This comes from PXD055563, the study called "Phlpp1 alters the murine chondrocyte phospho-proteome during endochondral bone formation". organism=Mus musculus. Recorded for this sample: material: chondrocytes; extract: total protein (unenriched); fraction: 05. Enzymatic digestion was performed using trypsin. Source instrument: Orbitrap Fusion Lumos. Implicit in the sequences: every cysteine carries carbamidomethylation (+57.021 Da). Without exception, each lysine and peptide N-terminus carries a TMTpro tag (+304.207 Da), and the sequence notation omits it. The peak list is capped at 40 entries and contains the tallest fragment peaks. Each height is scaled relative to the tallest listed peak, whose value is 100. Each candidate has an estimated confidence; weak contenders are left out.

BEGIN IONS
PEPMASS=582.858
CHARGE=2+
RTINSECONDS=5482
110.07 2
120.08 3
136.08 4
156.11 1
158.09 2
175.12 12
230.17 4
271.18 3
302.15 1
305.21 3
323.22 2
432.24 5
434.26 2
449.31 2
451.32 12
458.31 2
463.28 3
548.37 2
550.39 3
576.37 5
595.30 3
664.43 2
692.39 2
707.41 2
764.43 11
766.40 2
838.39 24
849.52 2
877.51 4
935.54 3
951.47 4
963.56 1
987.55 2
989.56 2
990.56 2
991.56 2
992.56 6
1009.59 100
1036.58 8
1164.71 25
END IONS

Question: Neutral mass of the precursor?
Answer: The m/z less the proton mass (1.00728), all multiplied by 2, is 1163.701 Da.

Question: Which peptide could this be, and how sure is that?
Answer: GTIMGILR
Reliability: confident
Alternatives: none found

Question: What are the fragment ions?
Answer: precursor (1164.71), y1 (175.12), b5 (764.43), b3 (576.37), b6 (877.51), tag ion (305.21), y2-NH3 (271.18), b2 (463.28), a3 (548.37), b4 (707.41), y1-NH3 (158.09), y4 (458.31), a6 (849.52)

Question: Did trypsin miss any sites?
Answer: No, none.

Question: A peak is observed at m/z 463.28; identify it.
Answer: m/z 463.28: b2, the first 2 residues (GT), charge 1+.

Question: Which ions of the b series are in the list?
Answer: b2, b3, b4, b5 and b6.

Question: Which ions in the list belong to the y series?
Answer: y1 and y4.